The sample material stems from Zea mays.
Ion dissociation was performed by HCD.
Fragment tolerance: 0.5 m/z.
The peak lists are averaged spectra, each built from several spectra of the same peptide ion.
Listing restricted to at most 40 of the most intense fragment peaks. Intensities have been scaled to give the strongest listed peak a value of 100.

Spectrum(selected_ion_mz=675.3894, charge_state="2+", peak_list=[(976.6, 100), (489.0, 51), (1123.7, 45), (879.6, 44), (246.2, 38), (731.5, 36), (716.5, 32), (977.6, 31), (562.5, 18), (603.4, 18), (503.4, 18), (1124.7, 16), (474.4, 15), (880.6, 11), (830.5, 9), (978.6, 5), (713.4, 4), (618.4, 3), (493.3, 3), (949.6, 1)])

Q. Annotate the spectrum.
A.
y2 246.2
y4 474.4
y8++ 489.0
y9++ 562.5
y5 603.4
y6 716.5
y7 879.6
y7 13C 880.6
y8 976.6
y8 13C 977.6
y9 1123.7
y9 13C 1124.7

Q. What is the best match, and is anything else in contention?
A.
  LIFPYLELDVK - very high

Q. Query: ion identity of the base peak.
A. The annotation at m/z 976.6 is y8, which stands for the last 8 residues (PYLELDVK), charge 1+.

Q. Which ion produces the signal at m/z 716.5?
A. The ion y6 gives the peak at m/z 716.5; it corresponds to the last 6 residues (LELDVK), charge 1+.

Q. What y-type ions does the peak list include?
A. y2, y4, y5, y6, y7, y8 and y9.